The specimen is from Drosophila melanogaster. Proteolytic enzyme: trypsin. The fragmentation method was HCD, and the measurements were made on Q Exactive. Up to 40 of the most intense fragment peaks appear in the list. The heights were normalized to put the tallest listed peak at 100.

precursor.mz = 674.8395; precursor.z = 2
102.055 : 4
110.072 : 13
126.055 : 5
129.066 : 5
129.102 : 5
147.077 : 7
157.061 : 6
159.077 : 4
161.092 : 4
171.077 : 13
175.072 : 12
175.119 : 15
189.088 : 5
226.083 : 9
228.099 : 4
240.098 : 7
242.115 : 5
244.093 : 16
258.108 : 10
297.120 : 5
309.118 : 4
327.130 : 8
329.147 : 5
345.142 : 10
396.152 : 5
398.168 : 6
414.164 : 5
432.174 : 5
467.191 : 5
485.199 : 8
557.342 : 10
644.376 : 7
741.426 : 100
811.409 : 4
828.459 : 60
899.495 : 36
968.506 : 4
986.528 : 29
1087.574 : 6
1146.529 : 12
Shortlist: {"SSSTSASPSPSVVR": 0.99}
Precursor error: +1.1 ppm; Matched intensity: 72%; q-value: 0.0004
Fragment matches: 147.077 a2, 157.061 b2-18, 159.077 internal SA, 161.092 internal ST-28, 171.077 internal ST-18, 175.072 b2, 175.119 y1, 189.088 internal ST, 244.093 b3-18, 345.142 b4-18, 432.174 b5-18, 557.342 y5, 644.376 y6, 741.426 y7, 828.459 y8, 899.495 y9, 986.528 y10, 1087.574 y11